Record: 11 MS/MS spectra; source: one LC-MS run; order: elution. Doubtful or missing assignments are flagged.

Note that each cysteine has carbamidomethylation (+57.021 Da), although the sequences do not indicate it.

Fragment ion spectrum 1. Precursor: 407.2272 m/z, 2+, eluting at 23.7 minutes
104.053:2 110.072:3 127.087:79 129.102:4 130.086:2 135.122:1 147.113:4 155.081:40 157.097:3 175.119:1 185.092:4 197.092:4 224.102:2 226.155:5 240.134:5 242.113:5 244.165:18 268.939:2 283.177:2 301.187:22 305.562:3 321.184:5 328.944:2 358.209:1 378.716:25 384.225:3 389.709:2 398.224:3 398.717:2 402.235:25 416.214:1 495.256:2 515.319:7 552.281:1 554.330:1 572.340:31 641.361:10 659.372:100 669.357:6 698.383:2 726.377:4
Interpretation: GPSGLTGPK
Confidence: near certain
Peak annotations: a2 127.09 | y1-H2O 129.10 | y1-NH3 130.09 | y1 147.11 | b2 155.08 | int PS-CO 157.10 | int PS 185.09 | b3-H2O 224.10 | y2-H2O 226.16 | b3 242.11 | y2 244.17 | y3-H2O 283.18 | y3 301.19 | y7-H2O(2+) 321.18 | y8(2+) 378.72 | y4-H2O 384.23 | parent-H2O(2+) 398.22 | parent-NH3(2+) 398.72 | y4 402.24 | b6-H2O 495.26 | y5 515.32 | b7-H2O 552.28 | y6-H2O 554.33 | y6 572.34 | y7-H2O 641.36 | y7 659.37

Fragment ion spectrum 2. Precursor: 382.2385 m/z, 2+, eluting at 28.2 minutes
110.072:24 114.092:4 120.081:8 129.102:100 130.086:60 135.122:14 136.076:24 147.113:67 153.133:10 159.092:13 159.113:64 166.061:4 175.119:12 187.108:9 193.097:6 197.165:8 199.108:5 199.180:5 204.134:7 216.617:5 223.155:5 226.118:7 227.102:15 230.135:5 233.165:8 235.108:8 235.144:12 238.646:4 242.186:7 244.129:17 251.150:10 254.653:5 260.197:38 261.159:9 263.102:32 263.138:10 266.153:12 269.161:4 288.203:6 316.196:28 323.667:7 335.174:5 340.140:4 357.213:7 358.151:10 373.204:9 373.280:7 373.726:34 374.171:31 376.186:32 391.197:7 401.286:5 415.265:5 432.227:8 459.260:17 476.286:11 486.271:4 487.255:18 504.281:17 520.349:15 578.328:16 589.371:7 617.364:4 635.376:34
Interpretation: SVGLFIK
Confidence: likely
Peak annotations: imm(F) 120.08 | y1-H2O 129.10 | y1-NH3 130.09 | y1 147.11 | a2 159.11 | b2 187.11 | b3-H2O 226.12 | y2-H2O 242.19 | b3 244.13 | y2 260.20 | b4 357.21 | parent-NH3(2+) 373.73 | a5 476.29 | b5-H2O 486.27 | b5 504.28 | y4 520.35 | a6 589.37 | b6 617.36

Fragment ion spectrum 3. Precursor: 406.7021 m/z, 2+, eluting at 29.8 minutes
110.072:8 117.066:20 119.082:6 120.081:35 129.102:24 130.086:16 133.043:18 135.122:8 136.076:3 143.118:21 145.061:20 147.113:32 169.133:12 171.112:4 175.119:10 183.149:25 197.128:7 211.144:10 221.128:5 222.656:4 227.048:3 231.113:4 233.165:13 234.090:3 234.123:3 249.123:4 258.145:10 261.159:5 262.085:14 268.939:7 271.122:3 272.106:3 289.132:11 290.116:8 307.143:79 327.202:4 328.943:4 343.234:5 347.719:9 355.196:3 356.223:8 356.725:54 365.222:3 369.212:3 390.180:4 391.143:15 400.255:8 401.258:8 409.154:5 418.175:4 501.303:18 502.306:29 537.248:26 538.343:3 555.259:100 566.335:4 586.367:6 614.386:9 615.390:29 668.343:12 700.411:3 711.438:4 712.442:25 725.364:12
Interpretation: SGIFTCK
Confidence: very likely
Peak annotations: a2 117.07 | imm(F) 120.08 | y1-H2O 129.10 | y1-NH3 130.09 | imm(C(cam)) 133.04 | int GI-CO 143.12 | b2 145.06 | y1 147.11 | int GI 171.11 | int FT-CO 221.13 | int FT-H2O 231.11 | int IF-CO 233.17 | int TC-CO 234.09 | int FT 249.12 | b3 258.15 | int IF 261.16 | int TC 262.09 | y2-H2O 289.13 | y2-NH3 290.12 | y2 307.14 | y3-H2O 390.18 | int FTC-H2O 391.14 | int FTC 409.15 | y4-H2O 537.25 | y4 555.26 | y5 668.34 | y6 725.36
Likely interfering peptide: VPLTGPVK [z=2] - b2 197.13 | y3 343.23 | y4 400.26 | y5 501.30 | y6 614.39 | y7 711.44

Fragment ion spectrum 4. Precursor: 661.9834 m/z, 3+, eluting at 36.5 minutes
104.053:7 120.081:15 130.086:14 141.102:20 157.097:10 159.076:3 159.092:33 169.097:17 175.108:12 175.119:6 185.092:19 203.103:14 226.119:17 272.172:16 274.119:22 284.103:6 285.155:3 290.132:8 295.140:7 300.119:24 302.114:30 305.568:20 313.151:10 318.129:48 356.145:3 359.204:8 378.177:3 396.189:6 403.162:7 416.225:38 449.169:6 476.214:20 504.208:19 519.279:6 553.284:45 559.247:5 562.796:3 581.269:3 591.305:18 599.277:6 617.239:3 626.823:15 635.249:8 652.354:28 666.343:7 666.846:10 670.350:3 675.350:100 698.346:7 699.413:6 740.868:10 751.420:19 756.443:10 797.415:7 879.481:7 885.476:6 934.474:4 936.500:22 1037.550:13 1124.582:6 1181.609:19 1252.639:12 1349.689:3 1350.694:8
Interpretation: TTDWMPAGSTGQVVHGSPR
Confidence: near certain
Peak annotations: imm(M) 104.05 | int PA-CO 141.10 | int TG 159.08 | imm(W) 159.09 | int PA 169.10 | a2 175.11 | y1 175.12 | b2-H2O 185.09 | b2 203.10 | int PAG 226.12 | y2 272.17 | int DW-CO 274.12 | int GQV 285.16 | a3 290.13 | b3-H2O 300.12 | int DW 302.11 | int PAGS 313.15 | b3 318.13 | y3 359.20 | int TDW 403.16 | y4 416.23 | a4 476.21 | b4 504.21 | y10(2+) 519.28 | y5 553.28 | y11(2+) 562.80 | y12(2+) 591.31 | b5-H2O 617.24 | y13(2+) 626.82 | b5 635.25 | y6 652.35 | y14-H2O(2+) 666.34 | y14-H2O(2+)+i 666.85 | y14(2+) 675.35 | y15(2+) 740.87 | y7 751.42 | y8 879.48 | y9 936.50 | y10 1037.55 | y11 1124.58 | y12 1181.61 | y13 1252.64 | y14 1349.69

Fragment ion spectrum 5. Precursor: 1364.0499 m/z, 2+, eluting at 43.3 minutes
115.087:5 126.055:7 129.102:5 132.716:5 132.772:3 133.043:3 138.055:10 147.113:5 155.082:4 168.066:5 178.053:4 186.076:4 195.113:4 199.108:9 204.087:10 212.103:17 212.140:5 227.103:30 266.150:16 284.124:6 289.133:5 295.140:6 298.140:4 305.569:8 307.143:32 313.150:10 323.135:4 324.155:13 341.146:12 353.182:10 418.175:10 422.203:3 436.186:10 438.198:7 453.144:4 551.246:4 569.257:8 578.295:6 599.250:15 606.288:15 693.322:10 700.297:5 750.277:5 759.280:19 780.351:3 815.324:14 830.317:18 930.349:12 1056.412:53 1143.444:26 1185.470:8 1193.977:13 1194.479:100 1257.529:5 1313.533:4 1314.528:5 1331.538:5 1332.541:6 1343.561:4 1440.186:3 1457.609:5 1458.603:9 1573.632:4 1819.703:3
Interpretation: GGPEPPASSEMDDNSLSPEACYECK
Confidence: near certain
Peak annotations: y1-H2O 129.10 | imm(C(cam)) 133.04 | y1 147.11 | int GP 155.08 | int PP 195.11 | int PE-CO 199.11 | b3 212.10 | int PE 227.10 | int PPA 266.15 | int GPE 284.12 | y2-H2O 289.13 | int PEA 298.14 | y2 307.14 | a4 313.15 | b4-H2O 323.14 | int PEP 324.16 | b4 341.15 | int PPAS 353.18 | y3-H2O 418.18 | y3 436.19 | b5 438.20 | int CYE 453.14 | int PPASSE 569.26 | a7 578.30 | y4 599.25 | b7 606.29 | b8 693.32 | int PEACYE 750.28 | y5 759.28 | b9 780.35 | y6 830.32 | y8 1056.41 | y9 1143.44 | y21-NH3(2+) 1185.47 | y21(2+) 1193.98 | y11 1343.56 | y12 1457.61

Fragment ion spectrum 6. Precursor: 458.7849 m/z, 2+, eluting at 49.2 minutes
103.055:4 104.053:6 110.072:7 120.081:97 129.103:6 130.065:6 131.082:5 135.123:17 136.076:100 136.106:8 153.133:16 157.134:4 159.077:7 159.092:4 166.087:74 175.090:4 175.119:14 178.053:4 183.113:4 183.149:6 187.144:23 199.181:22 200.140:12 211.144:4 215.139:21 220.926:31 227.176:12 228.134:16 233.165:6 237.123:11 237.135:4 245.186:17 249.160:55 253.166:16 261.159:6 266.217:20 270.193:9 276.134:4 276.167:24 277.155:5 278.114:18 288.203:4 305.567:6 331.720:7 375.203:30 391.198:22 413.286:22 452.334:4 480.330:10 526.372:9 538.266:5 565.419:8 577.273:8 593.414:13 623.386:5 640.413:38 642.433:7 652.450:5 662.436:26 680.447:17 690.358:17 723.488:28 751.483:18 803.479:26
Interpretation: no peptide assigned

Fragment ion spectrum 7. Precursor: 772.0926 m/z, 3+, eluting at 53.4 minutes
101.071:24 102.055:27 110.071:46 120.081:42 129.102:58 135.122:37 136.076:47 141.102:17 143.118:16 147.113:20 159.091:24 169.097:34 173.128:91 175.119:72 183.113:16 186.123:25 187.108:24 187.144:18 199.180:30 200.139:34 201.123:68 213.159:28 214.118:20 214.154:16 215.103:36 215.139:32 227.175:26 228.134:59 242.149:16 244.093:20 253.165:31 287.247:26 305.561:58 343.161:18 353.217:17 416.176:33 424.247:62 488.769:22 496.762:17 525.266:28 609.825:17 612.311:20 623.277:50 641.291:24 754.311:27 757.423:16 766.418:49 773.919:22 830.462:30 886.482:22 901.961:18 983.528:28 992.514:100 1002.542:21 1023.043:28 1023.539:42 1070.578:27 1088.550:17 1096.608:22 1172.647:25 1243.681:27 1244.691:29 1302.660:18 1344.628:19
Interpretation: IREQQLSAGIIEELRQFQR
Confidence: very likely
Peak annotations: imm(Q) 101.07 | imm(E) 102.06 | imm(F) 120.08 | y1 175.12 | int AGI 242.15 | b2-NH3 253.17 | y6(2+) 424.25 | y7(2+) 488.77 | parent-NH3(3+) 766.42 | y13(2+) 773.92 | y14(2+) 830.46 | b9 983.53 | y17(2+) 1023.04 | y17(2+)+i 1023.54 | b18(2+) 1070.58 | y8-NH3 1088.55 | b10 1096.61

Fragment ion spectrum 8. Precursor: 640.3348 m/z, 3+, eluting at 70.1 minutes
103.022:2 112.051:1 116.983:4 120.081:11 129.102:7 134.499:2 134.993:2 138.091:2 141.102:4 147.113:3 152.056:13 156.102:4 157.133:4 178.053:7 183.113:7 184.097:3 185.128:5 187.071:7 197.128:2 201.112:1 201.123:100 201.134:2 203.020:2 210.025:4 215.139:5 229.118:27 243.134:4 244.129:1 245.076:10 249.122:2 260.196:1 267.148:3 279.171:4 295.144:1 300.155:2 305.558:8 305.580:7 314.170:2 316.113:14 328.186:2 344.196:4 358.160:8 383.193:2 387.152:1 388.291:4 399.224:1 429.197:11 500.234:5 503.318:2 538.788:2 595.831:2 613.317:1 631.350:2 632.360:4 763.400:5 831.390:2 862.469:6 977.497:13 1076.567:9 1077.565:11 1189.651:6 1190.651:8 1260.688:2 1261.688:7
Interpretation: unassigned

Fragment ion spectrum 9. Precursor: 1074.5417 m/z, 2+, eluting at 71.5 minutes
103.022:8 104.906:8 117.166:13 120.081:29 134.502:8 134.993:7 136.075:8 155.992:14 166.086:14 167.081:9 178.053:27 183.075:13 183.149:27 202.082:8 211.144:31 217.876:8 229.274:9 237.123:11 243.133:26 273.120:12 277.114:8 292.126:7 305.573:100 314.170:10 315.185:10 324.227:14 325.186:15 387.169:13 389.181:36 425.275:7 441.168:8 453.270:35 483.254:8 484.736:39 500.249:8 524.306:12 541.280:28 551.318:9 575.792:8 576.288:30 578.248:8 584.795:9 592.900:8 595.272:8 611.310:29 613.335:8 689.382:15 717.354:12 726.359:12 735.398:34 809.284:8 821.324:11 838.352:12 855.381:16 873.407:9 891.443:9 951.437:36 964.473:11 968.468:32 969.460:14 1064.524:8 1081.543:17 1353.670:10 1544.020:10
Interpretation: no confident match

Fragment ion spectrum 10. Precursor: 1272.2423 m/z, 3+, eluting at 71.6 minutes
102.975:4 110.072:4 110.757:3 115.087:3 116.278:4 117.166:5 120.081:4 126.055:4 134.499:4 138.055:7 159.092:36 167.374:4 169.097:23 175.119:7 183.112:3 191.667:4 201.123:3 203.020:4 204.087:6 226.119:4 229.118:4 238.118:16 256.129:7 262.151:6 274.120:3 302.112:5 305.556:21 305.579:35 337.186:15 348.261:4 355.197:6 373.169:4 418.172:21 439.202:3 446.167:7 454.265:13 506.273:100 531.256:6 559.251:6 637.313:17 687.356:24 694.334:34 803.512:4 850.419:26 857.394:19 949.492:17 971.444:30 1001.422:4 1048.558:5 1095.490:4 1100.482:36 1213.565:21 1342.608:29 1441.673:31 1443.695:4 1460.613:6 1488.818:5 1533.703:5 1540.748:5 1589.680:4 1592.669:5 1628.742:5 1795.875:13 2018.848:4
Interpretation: not identified

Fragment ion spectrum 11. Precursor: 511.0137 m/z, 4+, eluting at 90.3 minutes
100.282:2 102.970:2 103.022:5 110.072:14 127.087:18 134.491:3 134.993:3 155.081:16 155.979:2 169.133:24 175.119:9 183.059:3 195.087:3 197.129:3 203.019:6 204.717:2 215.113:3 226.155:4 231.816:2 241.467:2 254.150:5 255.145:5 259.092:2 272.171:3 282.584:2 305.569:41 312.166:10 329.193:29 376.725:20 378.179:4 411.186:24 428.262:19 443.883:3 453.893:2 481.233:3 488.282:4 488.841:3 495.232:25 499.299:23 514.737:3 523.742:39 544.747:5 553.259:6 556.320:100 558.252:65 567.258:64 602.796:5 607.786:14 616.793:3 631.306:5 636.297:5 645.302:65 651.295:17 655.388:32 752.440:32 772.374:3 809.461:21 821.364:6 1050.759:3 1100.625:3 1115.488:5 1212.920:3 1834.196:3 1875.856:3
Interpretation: no reliable match

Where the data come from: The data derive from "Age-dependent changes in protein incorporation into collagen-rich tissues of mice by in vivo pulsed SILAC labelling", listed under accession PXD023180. Origin (species): Mus musculus. Bone/cartilage: DTT/IAA, 4 M GuHCl, trypsin; plasma and cryomilled skin: urea/SDS extraction, methanol/chloroform precipitation, trypsin; C18 SPE. Nano-LC (50 cm EASY-Spray, 60 min gradient) on Orbitrap Fusion Lumos or Q Exactive HF. Experimental condition: treatment: pulsed SILAC heavy lysine diet. Enzyme: trypsin. Fragmented by HCD.